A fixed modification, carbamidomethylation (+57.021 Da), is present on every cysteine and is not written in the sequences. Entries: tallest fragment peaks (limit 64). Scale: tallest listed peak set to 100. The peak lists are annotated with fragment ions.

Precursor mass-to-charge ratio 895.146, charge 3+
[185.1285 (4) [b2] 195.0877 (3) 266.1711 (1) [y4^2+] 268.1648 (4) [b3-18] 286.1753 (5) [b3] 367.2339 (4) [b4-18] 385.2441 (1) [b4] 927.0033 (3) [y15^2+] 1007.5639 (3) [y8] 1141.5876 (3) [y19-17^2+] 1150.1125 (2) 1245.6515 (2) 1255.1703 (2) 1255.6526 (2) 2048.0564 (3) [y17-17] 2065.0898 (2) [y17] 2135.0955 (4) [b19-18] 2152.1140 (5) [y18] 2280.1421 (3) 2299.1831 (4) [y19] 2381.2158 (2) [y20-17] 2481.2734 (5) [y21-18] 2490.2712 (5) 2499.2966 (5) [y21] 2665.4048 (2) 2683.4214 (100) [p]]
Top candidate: AITVFSPDGRLYQVEYAIETVRR - fairly high, 90%
Bond coverage: 8 of 22
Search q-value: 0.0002
Neutral mass: 2682.416 Da

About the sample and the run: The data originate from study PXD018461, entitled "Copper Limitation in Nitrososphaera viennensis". Source species: Nitrososphaera viennensis EN76. The digest was prepared with trypsin. MS/MS acquired on Q Exactive Plus. The peak lists were processed by MaxQuant, which moves fragments of known charge to their 1+ m/z.